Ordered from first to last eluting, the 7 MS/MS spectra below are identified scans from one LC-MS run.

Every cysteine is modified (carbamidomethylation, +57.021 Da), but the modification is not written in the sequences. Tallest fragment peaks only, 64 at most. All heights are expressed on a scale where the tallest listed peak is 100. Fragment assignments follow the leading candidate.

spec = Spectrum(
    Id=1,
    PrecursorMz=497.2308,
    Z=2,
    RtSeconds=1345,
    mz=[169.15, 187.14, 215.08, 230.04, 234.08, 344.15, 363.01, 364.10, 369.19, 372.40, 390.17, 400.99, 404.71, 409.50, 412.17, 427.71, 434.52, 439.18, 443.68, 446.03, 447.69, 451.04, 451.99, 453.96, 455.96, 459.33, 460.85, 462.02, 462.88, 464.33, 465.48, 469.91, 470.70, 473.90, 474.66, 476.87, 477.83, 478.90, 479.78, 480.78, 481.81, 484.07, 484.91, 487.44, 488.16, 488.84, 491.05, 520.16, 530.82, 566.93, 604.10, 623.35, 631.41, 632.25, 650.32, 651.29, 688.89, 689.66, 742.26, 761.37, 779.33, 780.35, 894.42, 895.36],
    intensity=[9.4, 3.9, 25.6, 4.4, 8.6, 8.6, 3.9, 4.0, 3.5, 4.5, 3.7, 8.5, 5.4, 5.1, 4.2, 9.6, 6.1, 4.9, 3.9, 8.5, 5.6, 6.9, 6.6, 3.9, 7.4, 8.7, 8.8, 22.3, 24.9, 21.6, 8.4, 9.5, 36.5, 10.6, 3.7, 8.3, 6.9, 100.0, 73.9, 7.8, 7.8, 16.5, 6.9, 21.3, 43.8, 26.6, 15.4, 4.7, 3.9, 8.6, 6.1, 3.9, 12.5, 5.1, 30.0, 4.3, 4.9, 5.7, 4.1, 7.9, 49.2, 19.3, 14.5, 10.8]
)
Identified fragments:
234.08	y2 +SK
464.33	y4 +TE
650.32	y5 +W
779.33	y6 +E
390.17	y6++
894.42	y7 +D
447.69	y7++
215.08	b2 +VD
344.15	b3 +E
631.41	b5 +WT
761.37	y6-H2O
742.26	b6-H2O
187.14	a2
488.16	p-H2O++
465.48	y4 iso1
651.29	y5 iso1
780.35	y6 iso1
Ranked matches:
#1 VDEWTESK - 0.99

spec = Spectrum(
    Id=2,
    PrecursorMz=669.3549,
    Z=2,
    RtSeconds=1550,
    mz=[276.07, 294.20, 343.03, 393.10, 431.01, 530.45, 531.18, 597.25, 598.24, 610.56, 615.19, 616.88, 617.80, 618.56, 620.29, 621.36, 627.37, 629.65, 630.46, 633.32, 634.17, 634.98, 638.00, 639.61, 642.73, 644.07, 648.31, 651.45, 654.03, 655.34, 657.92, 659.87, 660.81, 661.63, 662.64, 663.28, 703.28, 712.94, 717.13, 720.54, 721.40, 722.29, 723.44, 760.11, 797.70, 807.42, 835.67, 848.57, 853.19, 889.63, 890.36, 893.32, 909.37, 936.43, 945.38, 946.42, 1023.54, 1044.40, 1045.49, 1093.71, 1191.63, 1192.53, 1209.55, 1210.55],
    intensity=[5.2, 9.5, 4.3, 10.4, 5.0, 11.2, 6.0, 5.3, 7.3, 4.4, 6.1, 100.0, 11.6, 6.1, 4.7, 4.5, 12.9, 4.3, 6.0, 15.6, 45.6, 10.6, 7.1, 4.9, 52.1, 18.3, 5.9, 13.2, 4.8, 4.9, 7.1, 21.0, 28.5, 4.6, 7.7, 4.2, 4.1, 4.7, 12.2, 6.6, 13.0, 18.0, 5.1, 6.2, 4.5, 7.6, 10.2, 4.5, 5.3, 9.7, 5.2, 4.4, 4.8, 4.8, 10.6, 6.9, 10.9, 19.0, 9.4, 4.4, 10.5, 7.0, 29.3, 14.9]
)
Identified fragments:
294.20	y2 +FK
393.10	y3 +V
720.54	y6 +VVE
807.42	y7 +S
936.43	y8 +E
1023.54	y9 +S
1209.55	y11 +GE
531.18	b5
717.13	b7 +SV
945.38	b9 +VE
1044.40	b10 +V
1191.63	b11 +F
276.07	y2-H2O
703.28	y6-NH3
946.42	b9 iso1
1045.49	b10 iso1
1210.55	y11 iso1
Ranked matches:
#1 KGESESVVEVFK - 0.99

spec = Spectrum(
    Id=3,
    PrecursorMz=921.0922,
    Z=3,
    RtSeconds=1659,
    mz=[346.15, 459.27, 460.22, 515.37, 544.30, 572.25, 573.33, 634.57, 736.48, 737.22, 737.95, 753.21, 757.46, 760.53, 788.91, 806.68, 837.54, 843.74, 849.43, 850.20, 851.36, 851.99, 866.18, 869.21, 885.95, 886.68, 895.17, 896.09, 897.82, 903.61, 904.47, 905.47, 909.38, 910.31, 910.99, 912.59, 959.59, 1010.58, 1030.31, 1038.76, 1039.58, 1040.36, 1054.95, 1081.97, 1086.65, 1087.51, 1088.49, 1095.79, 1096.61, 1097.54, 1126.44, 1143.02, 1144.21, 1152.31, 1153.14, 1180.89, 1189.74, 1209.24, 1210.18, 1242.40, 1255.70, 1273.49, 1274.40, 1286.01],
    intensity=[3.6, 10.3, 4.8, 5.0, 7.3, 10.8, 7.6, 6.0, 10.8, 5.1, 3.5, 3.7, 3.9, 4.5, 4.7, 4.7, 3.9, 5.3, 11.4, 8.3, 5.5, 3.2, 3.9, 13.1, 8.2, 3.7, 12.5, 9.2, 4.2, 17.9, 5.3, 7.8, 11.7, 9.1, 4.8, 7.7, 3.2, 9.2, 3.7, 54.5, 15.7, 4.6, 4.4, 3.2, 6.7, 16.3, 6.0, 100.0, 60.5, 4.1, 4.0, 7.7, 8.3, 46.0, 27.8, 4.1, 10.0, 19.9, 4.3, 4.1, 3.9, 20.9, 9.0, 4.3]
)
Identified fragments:
736.48	y12++
895.17	y15++ +STE
959.59	y16++ +E
1038.76	y18++ +GT
1095.79	y19++ +N
1152.31	y20++ +I
849.43	y22+++ +EL
346.15	b3 +SEE
459.27	b4 +L
572.25	b5 +I
885.95	y15-H2O++
1273.49	y22++ or b12-NH3
Ranked matches:
#1 SEELINGTESTESNHQENTFEPIR - 0.90

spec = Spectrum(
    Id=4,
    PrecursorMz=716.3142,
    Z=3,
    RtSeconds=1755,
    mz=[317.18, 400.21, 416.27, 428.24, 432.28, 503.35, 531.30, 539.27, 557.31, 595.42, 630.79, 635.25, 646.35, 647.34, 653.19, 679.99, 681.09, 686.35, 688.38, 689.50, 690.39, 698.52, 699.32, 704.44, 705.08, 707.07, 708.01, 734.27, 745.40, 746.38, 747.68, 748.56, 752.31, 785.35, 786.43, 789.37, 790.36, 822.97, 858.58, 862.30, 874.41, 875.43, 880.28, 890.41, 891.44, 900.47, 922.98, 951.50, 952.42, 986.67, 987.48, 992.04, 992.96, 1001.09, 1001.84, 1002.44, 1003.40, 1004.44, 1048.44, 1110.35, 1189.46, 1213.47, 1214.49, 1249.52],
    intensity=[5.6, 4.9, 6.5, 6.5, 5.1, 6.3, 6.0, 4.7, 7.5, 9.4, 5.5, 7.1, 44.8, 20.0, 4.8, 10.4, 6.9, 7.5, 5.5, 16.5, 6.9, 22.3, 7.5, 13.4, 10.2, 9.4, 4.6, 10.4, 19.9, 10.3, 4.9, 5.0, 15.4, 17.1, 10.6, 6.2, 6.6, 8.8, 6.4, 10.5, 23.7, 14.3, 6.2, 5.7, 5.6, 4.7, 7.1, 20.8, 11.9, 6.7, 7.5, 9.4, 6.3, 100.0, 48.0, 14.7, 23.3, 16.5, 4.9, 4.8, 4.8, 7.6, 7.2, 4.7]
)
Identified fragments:
432.28	y4
503.35	y5 +A
688.38	y7 +NA
789.37	y8 +T
890.41	y9 +T
698.52	y14++
653.19	b5
752.31	b6 +V
880.28	b8 +GA
1110.35	b10 +DD
679.99	b12++ +FT
822.97	b15++ +TNA
858.58	b16++ +A
922.98	b17++ +E
951.50	b18++ +G
1001.09	b19++ +V
557.31	y6-NH3
689.50	y14-H2O++
635.25	b5-H2O
734.27	b6-H2O
862.30	b8-H2O
992.04	b19-H2O++
Ranked matches:
#1 EACEYVGADDFTTNAAEGVK - 0.90

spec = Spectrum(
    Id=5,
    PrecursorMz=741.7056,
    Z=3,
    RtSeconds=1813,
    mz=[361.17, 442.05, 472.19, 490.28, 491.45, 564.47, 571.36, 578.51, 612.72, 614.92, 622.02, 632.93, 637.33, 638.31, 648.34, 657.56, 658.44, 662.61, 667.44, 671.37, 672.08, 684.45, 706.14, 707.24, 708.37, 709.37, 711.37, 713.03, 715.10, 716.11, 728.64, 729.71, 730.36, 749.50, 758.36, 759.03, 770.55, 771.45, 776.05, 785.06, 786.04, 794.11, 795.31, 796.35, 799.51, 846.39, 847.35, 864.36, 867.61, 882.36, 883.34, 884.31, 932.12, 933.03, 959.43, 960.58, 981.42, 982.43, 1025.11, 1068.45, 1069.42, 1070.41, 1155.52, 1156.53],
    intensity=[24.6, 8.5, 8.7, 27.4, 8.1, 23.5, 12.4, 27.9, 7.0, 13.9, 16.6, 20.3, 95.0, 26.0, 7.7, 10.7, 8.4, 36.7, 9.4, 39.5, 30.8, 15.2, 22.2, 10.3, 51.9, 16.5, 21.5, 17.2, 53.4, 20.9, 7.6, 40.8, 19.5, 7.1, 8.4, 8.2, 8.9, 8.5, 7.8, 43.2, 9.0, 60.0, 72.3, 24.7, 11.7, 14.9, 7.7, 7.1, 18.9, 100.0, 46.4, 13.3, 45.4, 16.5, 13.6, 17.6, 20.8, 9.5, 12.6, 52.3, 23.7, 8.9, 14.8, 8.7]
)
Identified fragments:
361.17	y3 +GER
490.28	y4 +E
637.33	y5 +F
708.37	y6 +A
795.31	y7 +S
882.36	y8 +S
981.42	y9 +V
1068.45	y10 +S
632.93	y12++ +PV
713.03	y13++ +C
770.55	y14++ +D
571.36	b5
684.45	b6 +I
799.51	b7 +D
959.43	b8 +C
1155.52	b10 +PV
578.51	b10++
622.02	b11++ +S
671.37	b12++ +V
715.10	b13++ +S
758.36	b14++ +S
794.11	b15++ +A
867.61	b16++ +F
932.12	b17++ +E
960.58	b18++ +G
1025.11	b19++ +E
472.19	y4-H2O
864.36	y8-H2O
612.72	b11-H2O++
749.50	b14-H2O++
785.06	b15-H2O++
491.45	y4 iso1
638.31	y5 iso1
709.37	y6 iso1
796.35	y7 iso1
883.34	y8 iso1
982.43	y9 iso1
1069.42	y10 iso1
1156.53	b10 iso1
Ranked matches:
#1 IKVTEIDCPVSVSSAFEGER - 0.99

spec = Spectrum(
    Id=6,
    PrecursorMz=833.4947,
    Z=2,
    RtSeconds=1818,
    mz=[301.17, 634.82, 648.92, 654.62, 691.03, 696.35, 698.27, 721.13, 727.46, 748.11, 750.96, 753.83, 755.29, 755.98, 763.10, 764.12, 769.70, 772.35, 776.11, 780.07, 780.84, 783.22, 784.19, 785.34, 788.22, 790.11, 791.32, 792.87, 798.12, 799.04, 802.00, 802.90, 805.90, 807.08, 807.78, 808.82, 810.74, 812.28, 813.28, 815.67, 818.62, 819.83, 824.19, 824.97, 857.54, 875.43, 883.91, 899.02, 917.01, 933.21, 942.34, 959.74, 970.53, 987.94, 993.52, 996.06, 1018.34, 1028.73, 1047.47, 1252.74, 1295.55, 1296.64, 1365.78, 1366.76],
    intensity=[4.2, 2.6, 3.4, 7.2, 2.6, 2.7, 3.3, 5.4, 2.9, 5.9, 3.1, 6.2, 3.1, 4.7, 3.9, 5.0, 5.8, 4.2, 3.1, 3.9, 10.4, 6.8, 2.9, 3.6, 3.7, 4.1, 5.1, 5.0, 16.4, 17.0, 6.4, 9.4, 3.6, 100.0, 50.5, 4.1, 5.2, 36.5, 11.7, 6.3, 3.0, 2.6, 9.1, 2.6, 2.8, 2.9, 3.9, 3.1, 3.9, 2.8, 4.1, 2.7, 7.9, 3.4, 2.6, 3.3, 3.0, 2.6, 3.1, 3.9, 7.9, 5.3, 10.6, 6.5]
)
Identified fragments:
301.17	y3 +PGK
970.53	y10
1252.74	b12
1365.78	b13 +I
824.19	p-H2O++
1366.76	b13 iso1
Ranked matches:
#1 LKEPIDGSISVIIPGK - 0.90

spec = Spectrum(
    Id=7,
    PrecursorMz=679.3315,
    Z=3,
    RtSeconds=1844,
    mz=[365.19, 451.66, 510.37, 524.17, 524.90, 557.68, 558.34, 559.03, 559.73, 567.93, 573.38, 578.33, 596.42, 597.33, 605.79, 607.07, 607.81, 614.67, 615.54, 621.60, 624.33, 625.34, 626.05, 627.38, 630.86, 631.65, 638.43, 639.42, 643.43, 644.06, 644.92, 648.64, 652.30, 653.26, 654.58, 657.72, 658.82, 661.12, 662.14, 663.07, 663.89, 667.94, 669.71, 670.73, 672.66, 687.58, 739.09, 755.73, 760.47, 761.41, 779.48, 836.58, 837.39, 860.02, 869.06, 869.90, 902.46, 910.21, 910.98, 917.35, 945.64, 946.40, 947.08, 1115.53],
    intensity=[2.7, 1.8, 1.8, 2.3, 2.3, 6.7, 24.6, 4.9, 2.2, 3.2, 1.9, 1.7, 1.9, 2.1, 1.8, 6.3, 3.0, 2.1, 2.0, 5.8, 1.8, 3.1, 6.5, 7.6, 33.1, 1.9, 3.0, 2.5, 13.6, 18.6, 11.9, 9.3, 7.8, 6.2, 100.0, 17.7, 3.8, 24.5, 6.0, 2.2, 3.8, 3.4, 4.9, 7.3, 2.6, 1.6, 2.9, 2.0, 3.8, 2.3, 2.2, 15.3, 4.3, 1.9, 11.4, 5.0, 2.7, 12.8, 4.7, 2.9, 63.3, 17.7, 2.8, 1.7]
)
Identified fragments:
365.19	y4
902.46	y9
869.06	y16++
567.93	b11++
836.58	b16++
558.34	b16+++
910.21	b17++ +F
945.64	b18++ +A
630.86	b18+++
654.58	b19+++ +A
Ranked matches:
#1 GGGQPVWHEVSPGHFVFAAG - 0.90

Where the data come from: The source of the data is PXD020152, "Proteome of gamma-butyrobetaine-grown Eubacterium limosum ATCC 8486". Species sampled: Eubacterium limosum. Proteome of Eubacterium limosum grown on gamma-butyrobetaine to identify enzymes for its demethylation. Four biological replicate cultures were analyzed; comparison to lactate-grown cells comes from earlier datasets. Conditions of this sample: strain: ATCC 8486; genome: CP019962.1; material: cells; treatment: gamma-butyrobetaine as growth substrate; dose: 50 mM; medium: defined anaerobic low salt medium. Peptides were generated by digestion with trypsin. MS used: Orbitrap Fusion. The fragment scans are low resolution (about ±0.5 m/z).